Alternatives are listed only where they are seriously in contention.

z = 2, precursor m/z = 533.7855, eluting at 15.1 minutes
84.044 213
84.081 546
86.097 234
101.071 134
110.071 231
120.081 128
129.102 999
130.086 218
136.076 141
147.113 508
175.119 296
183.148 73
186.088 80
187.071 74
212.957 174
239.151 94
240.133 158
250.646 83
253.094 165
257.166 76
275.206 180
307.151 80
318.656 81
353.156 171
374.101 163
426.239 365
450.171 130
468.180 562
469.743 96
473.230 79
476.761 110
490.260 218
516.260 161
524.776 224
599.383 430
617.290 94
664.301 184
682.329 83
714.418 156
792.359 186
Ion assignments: 147.113 [y1], 275.206 [y2], 599.383 [y5], 714.418 [y6], 426.239 [y7^2], 476.761 [y8^2], 353.156 [b4], 468.180 [b5], 664.301 [b7], 792.359 [b8], 129.102 [y1-H2O], 130.086 [y1-NH3], 450.171 [b5-H2O], 524.776 [p-H2O^2], 253.094 [int(HD)], 84.044 [immonium Q-NH3], 84.081 [immonium K-NH3], 101.071 [immonium Q], 110.071 [immonium H]
Proposed peptides:
1. GGTHDPVQKK - 0.99
Monoisotopic mass: 1065.5567 Da; Explained intensity: 68%; Neutral mass: 1065.556 Da; Specificity: one end was not made by the enzyme

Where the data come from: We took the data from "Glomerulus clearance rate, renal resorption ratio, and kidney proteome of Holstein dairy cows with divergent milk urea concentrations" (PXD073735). Organism of origin: Bos taurus. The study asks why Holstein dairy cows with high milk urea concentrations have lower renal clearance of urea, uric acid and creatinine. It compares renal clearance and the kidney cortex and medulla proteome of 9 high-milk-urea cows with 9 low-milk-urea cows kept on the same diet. Sample conditions: strain: German Holstein; material: kidney cortex and medulla; medium: total mixed ration, 15% crude protein. The digesting enzyme was trypsin. Instrument for these spectra: Q Exactive HF.